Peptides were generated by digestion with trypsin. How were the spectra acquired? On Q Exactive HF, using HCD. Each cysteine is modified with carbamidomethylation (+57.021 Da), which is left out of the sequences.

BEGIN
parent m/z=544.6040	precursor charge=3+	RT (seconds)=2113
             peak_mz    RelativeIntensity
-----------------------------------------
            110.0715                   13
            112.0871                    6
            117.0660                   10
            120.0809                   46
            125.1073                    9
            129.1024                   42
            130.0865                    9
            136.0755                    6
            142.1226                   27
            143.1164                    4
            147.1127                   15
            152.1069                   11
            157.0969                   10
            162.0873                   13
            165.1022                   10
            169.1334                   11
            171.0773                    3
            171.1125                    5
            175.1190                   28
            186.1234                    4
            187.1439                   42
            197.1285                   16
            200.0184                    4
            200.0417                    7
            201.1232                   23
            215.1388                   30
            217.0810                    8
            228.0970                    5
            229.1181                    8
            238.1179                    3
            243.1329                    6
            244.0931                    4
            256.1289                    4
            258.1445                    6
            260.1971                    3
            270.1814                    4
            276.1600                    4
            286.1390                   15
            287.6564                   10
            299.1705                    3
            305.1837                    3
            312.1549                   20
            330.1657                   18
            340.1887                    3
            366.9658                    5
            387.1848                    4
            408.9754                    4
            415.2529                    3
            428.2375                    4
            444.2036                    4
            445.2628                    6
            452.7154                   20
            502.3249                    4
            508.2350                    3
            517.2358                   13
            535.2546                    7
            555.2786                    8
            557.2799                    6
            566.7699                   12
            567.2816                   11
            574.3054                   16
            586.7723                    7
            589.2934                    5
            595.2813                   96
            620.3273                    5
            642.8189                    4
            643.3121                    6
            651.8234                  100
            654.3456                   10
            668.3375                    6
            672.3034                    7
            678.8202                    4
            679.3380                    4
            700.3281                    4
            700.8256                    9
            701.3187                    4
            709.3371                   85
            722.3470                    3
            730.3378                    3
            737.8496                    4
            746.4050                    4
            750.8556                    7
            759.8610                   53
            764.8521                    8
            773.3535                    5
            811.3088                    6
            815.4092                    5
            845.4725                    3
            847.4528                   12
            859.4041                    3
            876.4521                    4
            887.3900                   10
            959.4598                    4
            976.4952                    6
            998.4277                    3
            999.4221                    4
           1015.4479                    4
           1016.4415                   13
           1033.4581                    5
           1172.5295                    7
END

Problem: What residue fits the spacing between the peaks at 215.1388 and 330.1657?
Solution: Measured gap 115.0269 versus residue mass 115.0269: a match to aspartate (D).

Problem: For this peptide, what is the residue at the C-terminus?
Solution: R, that is, arginine.

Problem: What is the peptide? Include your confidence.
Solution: LTDIGVENTDENRR
Chance of being right: 99%
Other candidates: -

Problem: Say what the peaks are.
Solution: 175.1190 (y1), 445.2628 (y3), 574.3054 (y4), 287.6564 (y4(2+)), 452.7154 (y7(2+)), 1033.4581 (y8), 517.2358 (y8(2+)), 566.7699 (y9(2+)), 595.2813 (y10(2+)), 651.8234 (y11(2+)), 709.3371 (y12(2+)), 759.8610 (y13(2+)), 215.1388 (b2), 330.1657 (b3), 428.2375 (y3-NH3), 557.2799 (y4-NH3), 672.3034 (y5-NH3), 773.3535 (y6-NH3), 387.1848 (y6-NH3(2+)), 887.3900 (y7-NH3), 444.2036 (y7-NH3(2+)), 1015.4479 (y8-H2O), 1016.4415 (y8-NH3), 508.2350 (y8-H2O(2+)), 1172.5295 (y10-NH3), 586.7723 (y10-NH3(2+)), 642.8189 (y11-H2O(2+)), 643.3121 (y11-NH3(2+)), 700.3281 (y12-H2O(2+)), 700.8256 (y12-NH3(2+)), 750.8556 (y13-H2O(2+)), 197.1285 (b2-H2O), 312.1549 (b3-H2O), 187.1439 (a2), 129.1024 (int GV-CO), 143.1164 (int IG-CO), 157.0969 (int GV), 171.1125 (int IG), 201.1232 (int DI-CO), 217.0810 (int TD), 229.1181 (int DI), 244.0931 (int EN), 270.1814 (int IGV), 286.1390 (int DIG), 112.0871 (Imm-R-NH3)

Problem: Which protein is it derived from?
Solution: Fructose-bisphosphate aldolase (GEV33_013695, A0A8J6LDK0), residues 367 to 380.

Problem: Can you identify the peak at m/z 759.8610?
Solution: The signal at m/z 759.8610 is annotated y13(2+): the last 13 residues (TDIGVENTDENRR), charge 2+.